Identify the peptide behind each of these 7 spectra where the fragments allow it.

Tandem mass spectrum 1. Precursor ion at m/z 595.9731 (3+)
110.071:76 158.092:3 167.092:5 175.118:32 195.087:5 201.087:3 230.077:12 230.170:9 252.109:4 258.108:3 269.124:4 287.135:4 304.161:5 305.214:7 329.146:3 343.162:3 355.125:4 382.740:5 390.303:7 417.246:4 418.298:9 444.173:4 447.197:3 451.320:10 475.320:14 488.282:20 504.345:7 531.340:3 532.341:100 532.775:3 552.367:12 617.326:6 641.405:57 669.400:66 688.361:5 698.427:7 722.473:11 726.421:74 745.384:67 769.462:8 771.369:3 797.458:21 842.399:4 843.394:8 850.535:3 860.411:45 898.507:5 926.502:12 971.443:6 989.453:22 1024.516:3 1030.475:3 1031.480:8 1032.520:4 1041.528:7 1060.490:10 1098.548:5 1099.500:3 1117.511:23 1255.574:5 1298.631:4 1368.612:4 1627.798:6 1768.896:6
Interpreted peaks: 175.118 is y1 +R, 304.161 is y2 +E, 417.246 is y3 +L, 488.282 is y4 +A, 617.326 is y5 +E, 688.361 is y6 +A, 745.384 is y7 +G, 860.411 is y8 +D, 989.453 is y9 +E, 1060.490 is y10 +A, 1117.511 is y11 +G, 1368.612 is y14 +GGH, 418.298 is b1 +[TMTpro]-I, 475.320 is b2 +G, 532.341 is b3 +G, 669.400 is b4 +H, 726.421 is b5 +G, 797.458 is b6 +A, 926.502 is b7 +E, 1041.528 is b8 +D, 1098.548 is b9 +G, 1298.631 is b11 +AE, 158.092 is y1-NH3, 287.135 is y2-NH3, 842.399 is y8-H2O, 971.443 is y9-H2O, 1099.500 is y11-H2O, 390.303 is a1, 504.345 is a3, 641.405 is a4, 698.427 is a5, 769.462 is a6, 898.507 is a7, 167.092 is internal GH-CO, 195.087 is internal GH, 201.087 is internal AE, 252.109 is internal GGH, 258.108 is internal GAE, 329.146 is internal GAEA, 110.071 is Imm-H, 305.214 is cleaved tag
Peptide: [TMTpro]-IGGHGAEDGAEALER, moderate, 75%

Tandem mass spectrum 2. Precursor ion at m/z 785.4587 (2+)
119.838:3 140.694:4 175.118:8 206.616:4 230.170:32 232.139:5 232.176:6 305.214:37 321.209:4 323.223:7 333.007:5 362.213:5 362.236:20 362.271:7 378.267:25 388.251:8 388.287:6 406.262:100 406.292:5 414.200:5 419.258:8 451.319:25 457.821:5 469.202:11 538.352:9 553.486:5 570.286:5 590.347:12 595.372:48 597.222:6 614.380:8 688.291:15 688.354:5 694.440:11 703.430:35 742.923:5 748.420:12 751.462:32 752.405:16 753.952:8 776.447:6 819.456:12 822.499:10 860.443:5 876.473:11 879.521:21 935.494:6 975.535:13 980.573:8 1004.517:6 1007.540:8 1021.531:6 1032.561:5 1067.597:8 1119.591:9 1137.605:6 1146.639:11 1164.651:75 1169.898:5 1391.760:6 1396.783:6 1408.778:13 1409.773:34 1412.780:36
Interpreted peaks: 451.319 is y1 +K[TMTpro], 538.352 is y2 +S, 595.372 is y3 +G, 694.440 is y4 +V, 751.462 is y5 +G, 822.499 is y6 +A, 879.521 is y7 +G, 980.573 is y8 +T, 1067.597 is y9 +S, 1164.651 is y10 +P, 406.262 is b1 +[TMTpro]-T, 590.347 is b3 +PS, 748.420 is b5 +TG, 819.456 is b6 +A, 876.473 is b7 +G, 975.535 is b8 +V, 1032.561 is b9 +G, 1119.591 is b10 +S, 1146.639 is y10-H2O, 378.267 is a1, 776.447 is parent-H2O(2+), 414.200 is internal PSTGA, 305.214 is cleaved tag
Peptide: [TMTpro]-TPSTGAGVGSK[TMTpro], very high, 99%

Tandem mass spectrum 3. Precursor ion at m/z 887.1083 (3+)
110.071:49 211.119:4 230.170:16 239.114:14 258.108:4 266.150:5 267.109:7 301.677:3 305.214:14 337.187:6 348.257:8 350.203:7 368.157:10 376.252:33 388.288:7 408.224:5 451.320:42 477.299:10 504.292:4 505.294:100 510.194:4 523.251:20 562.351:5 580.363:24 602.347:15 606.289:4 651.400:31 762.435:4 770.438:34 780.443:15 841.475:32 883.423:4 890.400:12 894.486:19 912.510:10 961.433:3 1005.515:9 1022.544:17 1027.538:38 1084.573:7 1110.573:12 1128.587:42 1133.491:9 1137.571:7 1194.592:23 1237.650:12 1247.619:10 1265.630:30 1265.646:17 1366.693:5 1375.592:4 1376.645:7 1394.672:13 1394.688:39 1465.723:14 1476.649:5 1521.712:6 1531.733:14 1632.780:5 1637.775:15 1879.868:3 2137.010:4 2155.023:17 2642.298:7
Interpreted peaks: 451.320 is y1 +K[TMTpro], 580.363 is y2 +E, 651.400 is y3 +A, 780.443 is y4 +E, 894.486 is y5 +N, 1022.544 is y6 +Q, 1137.571 is y7 +D, 1194.592 is y8 +G, 1265.630 is y9 +A, 1394.672 is y10 +E, 1531.733 is y11 +H, 1632.780 is y12 +T, 2155.023 is y18, 376.252 is b1 +[TMTpro]-A, 505.294 is b2 +E, 602.347 is b3 +P, 770.438 is b5 +PA, 841.475 is b6 +A, 912.510 is b7 +A, 1027.538 is b8 +D, 1128.587 is b9 +T, 1265.646 is b10 +H, 1394.688 is b11 +E, 1465.723 is b12 +A, 1637.775 is b14 +GD, 883.423 is b15(2+) +Q, 1879.868 is b16 +N, 562.351 is y2-H2O, 762.435 is y4-H2O, 1005.515 is y6-NH3, 2137.010 is y18-H2O, 1110.573 is b9-H2O, 348.257 is a1, 477.299 is a2, 1237.650 is a10, 1366.693 is a11, 211.119 is internal TH-CO, 239.114 is internal TH, 258.108 is internal AAD, 266.150 is internal PPA, 267.109 is internal HE, 337.187 is internal PPAA, 368.157 is internal THE, 408.224 is internal PPAAA, 523.251 is internal PPAAAD, 110.071 is Imm-H, 305.214 is cleaved tag
Peptide: [TMTpro]-AEPPAAADTHEAGDQNEAEK[TMTpro], very high, 99%

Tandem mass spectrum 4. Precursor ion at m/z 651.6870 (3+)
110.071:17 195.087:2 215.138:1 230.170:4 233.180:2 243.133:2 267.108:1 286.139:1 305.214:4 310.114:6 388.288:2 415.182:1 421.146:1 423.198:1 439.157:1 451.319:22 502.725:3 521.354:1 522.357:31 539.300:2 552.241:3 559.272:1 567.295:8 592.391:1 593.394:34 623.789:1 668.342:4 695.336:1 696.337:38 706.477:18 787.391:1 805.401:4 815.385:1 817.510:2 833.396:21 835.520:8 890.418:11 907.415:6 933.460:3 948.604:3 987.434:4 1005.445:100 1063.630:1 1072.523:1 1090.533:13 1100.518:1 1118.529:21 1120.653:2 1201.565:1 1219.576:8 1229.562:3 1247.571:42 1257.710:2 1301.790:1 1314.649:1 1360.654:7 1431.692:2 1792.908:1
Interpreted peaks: 451.319 is y1 +K[+304.2071], 522.357 is y2 +A, 593.394 is y3 +A, 706.477 is y4 +L, 835.520 is y5 +E, 948.604 is y6 +L, 1063.630 is y7 +D, 1120.653 is y8 +G, 1257.710 is y9 +H, 567.295 is b2 +[+304.2071]-C[+45.9877]I, 696.337 is b3 +E, 833.396 is b4 +H, 890.418 is b5 +G, 1005.445 is b6 +D, 1118.529 is b7 +L, 1247.571 is b8 +E, 1360.654 is b9 +L, 1431.692 is b10 +A, 817.510 is y5-H2O, 815.385 is b4-H2O, 987.434 is b6-H2O, 1100.518 is b7-H2O, 1229.562 is b8-H2O, 539.300 is a2, 668.342 is a3, 805.401 is a4, 1090.533 is a7, 1219.576 is a8, 195.087 is internal HG, 215.138 is internal IE-CO, 243.133 is internal IE, 267.108 is internal EH, 286.139 is internal GDL, 310.114 is internal HGD, 415.182 is internal GDLE, 423.198 is internal HGDL, 439.157 is internal EHGD, 110.071 is Imm-H, 305.214 is cleaved tag
Peptide: [+304.2071]-C[+45.9877]IEHGDLELAAK[+304.2071], high, 90%

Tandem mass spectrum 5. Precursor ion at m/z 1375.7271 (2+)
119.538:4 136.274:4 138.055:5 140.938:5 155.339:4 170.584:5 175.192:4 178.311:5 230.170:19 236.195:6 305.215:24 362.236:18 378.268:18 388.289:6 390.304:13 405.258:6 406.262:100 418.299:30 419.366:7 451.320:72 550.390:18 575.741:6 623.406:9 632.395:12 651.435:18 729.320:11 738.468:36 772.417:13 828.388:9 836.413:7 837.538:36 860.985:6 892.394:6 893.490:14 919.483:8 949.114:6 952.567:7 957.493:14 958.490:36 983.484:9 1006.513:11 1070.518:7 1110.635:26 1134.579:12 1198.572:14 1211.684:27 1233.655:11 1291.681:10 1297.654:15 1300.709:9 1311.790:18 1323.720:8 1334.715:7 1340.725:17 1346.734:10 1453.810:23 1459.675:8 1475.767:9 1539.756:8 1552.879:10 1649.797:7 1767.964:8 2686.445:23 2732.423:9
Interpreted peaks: 451.320 is y1 +K[TMTpro], 550.390 is y2 +V, 651.435 is y3 +T, 738.468 is y4 +S, 837.538 is y5 +V, 952.567 is y6 +D, 1110.635 is y8 +GT, 1211.684 is y9 +T, 1340.725 is y10 +E, 1453.810 is y11 +L, 1552.879 is y12 +V, 1767.964 is y15 +SGA, 406.262 is b1 +[TMTpro]-T, 836.413 is b5, 983.484 is b6 +F, 1070.518 is b7 +S, 1198.572 is b9 +GA, 1297.654 is b10 +V, 378.268 is a1, 305.215 is cleaved tag
Peptide: [TMTpro]-TP[Oxidation]GMEFSGAVLETGTDVSTVK[TMTpro], moderate, 65%; alternatively [TMTpro]-TPGM[Oxidation]EFSGAVLETGTDVSTVK[TMTpro], very low, 35%
These differ only in where the modification sits.

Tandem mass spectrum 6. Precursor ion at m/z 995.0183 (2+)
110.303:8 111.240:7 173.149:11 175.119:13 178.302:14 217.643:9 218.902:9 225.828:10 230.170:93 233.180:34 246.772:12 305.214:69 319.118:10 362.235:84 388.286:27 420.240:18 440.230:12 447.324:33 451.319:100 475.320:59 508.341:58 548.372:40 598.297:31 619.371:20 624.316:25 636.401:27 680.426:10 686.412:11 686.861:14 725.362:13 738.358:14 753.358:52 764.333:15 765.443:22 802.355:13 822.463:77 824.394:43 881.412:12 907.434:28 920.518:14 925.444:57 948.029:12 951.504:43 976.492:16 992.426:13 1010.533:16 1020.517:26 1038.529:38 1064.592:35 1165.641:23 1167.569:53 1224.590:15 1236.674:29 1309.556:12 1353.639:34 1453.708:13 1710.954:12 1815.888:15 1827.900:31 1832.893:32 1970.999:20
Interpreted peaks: 451.319 is y1 +K[+304.2071], 508.341 is y2 +G, 636.401 is y3 +Q, 765.443 is y4 +E, 822.463 is y5 +G, 951.504 is y6 +E, 1064.592 is y7 +L, 1165.641 is y8 +T, 1236.674 is y9 +A, 362.235 is b1 +[+304.2071]-G, 475.320 is b2 +I, 624.316 is b3 +C[+45.9877], 753.358 is b4 +E, 824.394 is b5 +A, 925.444 is b6 +T, 1038.529 is b7 +L, 1167.569 is b8 +E, 1224.590 is b9 +G, 1353.639 is b10 +E, 619.371 is y3-NH3, 907.434 is b6-H2O, 1020.517 is b7-H2O, 447.324 is a2, 725.362 is a4, 1010.533 is a7, 305.214 is cleaved tag
Peptide: [+304.2071]-GIC[+45.9877]EATLEGEQGK[+304.2071], high, 90%

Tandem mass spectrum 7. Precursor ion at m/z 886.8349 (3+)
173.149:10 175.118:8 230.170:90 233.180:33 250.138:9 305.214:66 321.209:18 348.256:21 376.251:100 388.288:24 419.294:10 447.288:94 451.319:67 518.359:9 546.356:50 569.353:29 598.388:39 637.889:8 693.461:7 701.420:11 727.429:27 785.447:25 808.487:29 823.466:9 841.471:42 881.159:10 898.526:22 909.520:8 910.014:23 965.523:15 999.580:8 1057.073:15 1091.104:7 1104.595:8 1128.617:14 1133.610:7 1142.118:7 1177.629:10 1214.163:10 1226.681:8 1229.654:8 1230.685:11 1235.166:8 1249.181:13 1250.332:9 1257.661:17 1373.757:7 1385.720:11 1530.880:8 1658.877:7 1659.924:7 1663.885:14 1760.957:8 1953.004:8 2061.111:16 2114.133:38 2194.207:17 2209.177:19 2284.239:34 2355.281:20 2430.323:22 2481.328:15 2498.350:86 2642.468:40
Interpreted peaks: 451.319 is y1 +K[TMTpro], 598.388 is y2 +F, 727.429 is y3 +E, 841.471 is y4 +N, 701.420 is y6(2+) +QK[TMTpro], 1530.880 is y7 +E, 1659.924 is y8 +E, 1760.957 is y9 +T, 1057.073 is y12(2+) +E[Dehydrated]QL, 1142.118 is y14(2+) +AV, 376.251 is b1 +[TMTpro]-A, 447.288 is b2 +A, 546.356 is b3 +V, 785.447 is b5 +E[Dehydrated]Q, 898.526 is b6 +L, 999.580 is b7 +T, 1128.617 is b8 +E, 1257.661 is b9 +E, 1385.720 is b10 +Q, 909.520 is b11(2+) +K[TMTpro], 2061.111 is b13 +NE, 1104.595 is b14(2+) +F, 823.466 is y4-H2O, 2194.207 is y13-H2O, 1133.610 is y14-NH3(2+), 348.256 is a1, 419.294 is a2, 518.359 is a3, 881.159 is parent-NH3(3+), 305.214 is cleaved tag
Peptide: [TMTpro]-AAVE[Dehydrated]QLTEEQK[TMTpro]NEFK[TMTpro], high, 90%

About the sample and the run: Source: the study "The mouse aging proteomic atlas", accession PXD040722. Species: Mus musculus. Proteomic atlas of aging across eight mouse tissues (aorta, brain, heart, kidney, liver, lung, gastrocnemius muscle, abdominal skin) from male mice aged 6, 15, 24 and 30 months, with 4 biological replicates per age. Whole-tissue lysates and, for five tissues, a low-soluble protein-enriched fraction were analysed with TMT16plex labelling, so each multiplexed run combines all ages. The digesting enzyme was trypsin. Instrument for these spectra: Orbitrap Fusion Lumos.